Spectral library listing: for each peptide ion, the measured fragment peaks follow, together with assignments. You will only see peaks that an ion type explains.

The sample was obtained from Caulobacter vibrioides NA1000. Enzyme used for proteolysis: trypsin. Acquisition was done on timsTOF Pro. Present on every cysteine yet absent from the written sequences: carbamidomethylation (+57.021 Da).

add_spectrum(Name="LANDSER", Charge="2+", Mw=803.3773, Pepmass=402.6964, mz=[287.131, 374.165, 391.197, 489.196, 506.226, 603.244, 620.263, 674.271, 691.299], intensity=[7.3, 6.3, 42.7, 9.9, 30.8, 15.5, 100.0, 14.2, 66.9], label=["y2-NH3", "y3-NH3", "y3", "y4-NH3", "y4", "y5-NH3", "y5", "y6-NH3", "y6"])
Conf.: 0.98